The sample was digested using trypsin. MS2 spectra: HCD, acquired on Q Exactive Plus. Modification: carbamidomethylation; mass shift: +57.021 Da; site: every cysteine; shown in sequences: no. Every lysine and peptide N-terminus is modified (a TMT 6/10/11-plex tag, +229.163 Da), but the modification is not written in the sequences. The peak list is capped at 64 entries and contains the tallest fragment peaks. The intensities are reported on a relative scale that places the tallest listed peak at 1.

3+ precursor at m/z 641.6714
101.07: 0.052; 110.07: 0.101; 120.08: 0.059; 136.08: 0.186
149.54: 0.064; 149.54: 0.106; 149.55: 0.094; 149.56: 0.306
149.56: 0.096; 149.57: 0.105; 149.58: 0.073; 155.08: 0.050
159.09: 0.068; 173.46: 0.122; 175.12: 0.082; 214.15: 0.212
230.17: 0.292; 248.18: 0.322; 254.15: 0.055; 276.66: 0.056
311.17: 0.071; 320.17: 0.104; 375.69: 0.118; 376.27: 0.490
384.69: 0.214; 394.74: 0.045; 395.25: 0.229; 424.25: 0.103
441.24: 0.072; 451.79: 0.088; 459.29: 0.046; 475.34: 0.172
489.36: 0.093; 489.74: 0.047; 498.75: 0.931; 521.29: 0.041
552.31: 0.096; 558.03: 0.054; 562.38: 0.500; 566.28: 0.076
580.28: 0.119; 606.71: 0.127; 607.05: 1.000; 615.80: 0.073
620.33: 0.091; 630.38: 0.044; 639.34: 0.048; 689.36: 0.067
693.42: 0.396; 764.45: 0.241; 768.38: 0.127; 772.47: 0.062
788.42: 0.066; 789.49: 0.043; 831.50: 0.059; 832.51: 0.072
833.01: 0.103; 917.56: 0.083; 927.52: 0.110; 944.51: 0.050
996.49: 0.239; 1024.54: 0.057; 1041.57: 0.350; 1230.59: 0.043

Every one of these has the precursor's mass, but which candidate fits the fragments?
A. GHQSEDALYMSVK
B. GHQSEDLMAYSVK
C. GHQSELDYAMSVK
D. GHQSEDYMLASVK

C, sequence GHQSELDYAMSVK.

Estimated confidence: 99%
Peaks accounted for: {"b7++": 498.75, "y3": 562.38, "y1": 376.27, "y4": 693.42, "intact tag": 230.17, "y5": 764.45, "b7": 996.49, "b5++": 384.69, "imm. Y": 136.08, "y2": 475.34, "b5": 768.38, "b8++": 580.28, "b5-H2O++": 375.69, "y6": 927.52, "b4++": 320.17, "b2": 424.25, "imm. H": 110.07, "b3": 552.31, "b9++": 615.80, "b6++": 441.24, "b4-H2O++": 311.17, "b3++": 276.66, "imm. Q": 101.07, "b4": 639.34, "b7-H2O++": 489.74, "b9": 1230.59}